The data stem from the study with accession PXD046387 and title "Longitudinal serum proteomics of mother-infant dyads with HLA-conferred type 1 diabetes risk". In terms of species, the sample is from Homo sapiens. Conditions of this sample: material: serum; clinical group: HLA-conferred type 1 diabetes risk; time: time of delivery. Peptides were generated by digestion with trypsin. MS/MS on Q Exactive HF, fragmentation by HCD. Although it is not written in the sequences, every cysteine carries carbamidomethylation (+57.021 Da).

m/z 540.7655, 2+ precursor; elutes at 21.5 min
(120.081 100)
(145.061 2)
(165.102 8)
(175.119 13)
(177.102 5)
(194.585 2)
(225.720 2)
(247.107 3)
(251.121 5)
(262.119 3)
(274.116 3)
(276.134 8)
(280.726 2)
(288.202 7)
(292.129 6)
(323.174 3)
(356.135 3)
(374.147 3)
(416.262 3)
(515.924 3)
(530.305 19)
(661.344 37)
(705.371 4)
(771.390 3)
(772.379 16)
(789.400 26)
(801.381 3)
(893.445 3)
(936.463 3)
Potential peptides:
1) SGFQMNQLR | almost certain
Modified residues: none | Molecular formula: C45H73N15O14S | Matched intensity: 82% | Order not fixed by the main ion series: S1-G2
Identified fragments: imm(F) (120.081) | b2 (145.061) | y1 (175.119) | b3-H2O (274.116) | internal-FQ (276.134) | y2 (288.202) | b3 (292.129) | internal-QMN (374.147) | y3 (416.262) | y4 (530.305) | y5 (661.344) | y6-NH3 (772.379) | y6 (789.400) | y7 (936.463)